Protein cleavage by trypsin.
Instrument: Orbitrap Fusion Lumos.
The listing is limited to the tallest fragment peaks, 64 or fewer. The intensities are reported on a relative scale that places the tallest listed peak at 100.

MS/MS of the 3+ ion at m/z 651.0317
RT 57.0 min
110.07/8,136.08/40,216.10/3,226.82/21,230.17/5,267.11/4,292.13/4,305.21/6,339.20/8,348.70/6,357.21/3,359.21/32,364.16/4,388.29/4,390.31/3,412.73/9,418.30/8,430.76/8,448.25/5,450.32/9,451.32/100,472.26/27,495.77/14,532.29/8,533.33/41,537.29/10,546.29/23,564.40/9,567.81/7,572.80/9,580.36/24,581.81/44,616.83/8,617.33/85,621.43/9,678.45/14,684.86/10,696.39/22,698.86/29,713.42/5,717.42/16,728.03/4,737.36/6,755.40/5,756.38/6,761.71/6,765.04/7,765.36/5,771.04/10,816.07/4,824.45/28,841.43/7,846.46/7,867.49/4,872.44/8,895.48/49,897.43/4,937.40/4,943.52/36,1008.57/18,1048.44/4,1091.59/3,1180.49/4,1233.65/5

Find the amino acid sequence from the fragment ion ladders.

The precursor ion at m/z 651.0317 carries charge 3+, so its neutral mass is 1950.073 Da.

Stepping through the y ions from the C-terminus, beginning from water plus a proton (19.018):
y1 451.32: +432.30 = K(+304.21)
y2 580.36: +129.04 = E
y3 717.42: +137.06 = H
y4 846.46: +129.04 = E
y5 943.52: +97.06 = P
Delta mass, final y ion to intact peptide (MH+): 1007.56 = residues left unassigned

For the b series, read from the N-terminus and start from a proton (1.007):
b1 418.30: +417.29 = L/I with the terminal +304.21
b2 533.33: +115.03 = D
b3 696.39: +163.06 = Y
b4 824.45: +128.06 = Q
b5 895.48: +71.03 = A
b6 1008.57: +113.09 = L/I

Matched to [TMTpro]-IDYQALPEHEK[TMTpro], 1950.071 Da calc. The mass differences alone cannot distinguish L from I.

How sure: very high, 99%
What each peak is: 451.32 [y1]; 580.36 [y2]; 717.42 [y3]; 359.21 [y3^2]; 846.46 [y4]; 943.52 [y5]; 472.26 [y5^2]; 418.30 [b1]; 533.33 [b2]; 696.39 [b3]; 824.45 [b4]; 895.48 [b5]; 1008.57 [b6]; 390.31 [a1]; 867.49 [a5]; 267.11 [int EH]; 292.13 [int YQ]; 364.16 [int PEH]; 110.07 [imm(H)]; 136.08 [imm(Y)]; 305.21 [tag ion]